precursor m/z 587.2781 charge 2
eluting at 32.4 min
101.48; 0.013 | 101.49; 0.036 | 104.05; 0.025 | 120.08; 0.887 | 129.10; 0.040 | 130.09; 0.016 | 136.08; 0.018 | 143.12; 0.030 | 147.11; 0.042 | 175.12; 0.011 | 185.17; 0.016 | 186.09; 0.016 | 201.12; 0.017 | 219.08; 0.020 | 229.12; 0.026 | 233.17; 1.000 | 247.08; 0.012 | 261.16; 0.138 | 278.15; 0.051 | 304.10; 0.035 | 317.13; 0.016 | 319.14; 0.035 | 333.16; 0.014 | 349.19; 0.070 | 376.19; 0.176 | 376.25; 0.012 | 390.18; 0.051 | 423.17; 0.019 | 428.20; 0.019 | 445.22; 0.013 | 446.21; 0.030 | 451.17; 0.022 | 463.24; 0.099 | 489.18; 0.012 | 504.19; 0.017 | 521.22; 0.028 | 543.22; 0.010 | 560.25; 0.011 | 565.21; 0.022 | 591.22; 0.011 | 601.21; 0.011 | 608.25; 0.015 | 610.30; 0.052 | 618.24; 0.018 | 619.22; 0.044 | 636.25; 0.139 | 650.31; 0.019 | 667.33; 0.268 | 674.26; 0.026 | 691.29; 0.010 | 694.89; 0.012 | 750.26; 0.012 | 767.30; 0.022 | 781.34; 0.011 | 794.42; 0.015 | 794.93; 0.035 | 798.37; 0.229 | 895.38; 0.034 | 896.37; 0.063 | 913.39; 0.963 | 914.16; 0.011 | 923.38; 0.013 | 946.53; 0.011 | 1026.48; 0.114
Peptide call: FIDMGFNAMK
How sure: 99%
Modified residues: none | Monoisotopic mass: 1172.5358 Da | Precursor mass error: +4.9 ppm | Explained intensity: 87% | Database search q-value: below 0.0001 | Stretches of unproven order: none
Fragment ions: 233.17 = a2, 913.39 = y8, 120.08 = Imm-F, 667.33 = y6, 798.37 = y7, 376.19 = b3, 261.16 = b2, 1026.48 = y9, 463.24 = y4, 349.19 = y3, 896.37 = y8-NH3, 610.30 = y5, 390.18 = int GFNA, 278.15 = y2, 147.11 = y1, 129.10 = y1-H2O, 319.14 = int GFN, 304.10 = int DMG, 895.38 = y8-H2O, 446.21 = y4-NH3, 229.12 = int ID, 104.05 = Imm-M, 451.17 = int DMGF, 219.08 = int DM-CO, 201.12 = int ID-CO, 317.13 = int NAM, 130.09 = y1-NH3, 186.09 = int NA, 333.16 = int FNA, 445.22 = y4-H2O, 247.08 = int DM, 781.34 = y7-NH3

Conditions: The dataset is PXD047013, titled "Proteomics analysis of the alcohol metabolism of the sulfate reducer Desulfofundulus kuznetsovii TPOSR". This sample is of Desulfofundulus sp. TPOSR origin. Experimental condition: strain: TPOSR (DSM 110707); genome: GCF_011393055.1; material: cells; treatment: lactate (20 mM) as electron donor; time: mid-exponential phase. Protein digestion was performed with trypsin. Tandem mass spectra were obtained on Orbitrap Exploris 480 by means of HCD fragmentation.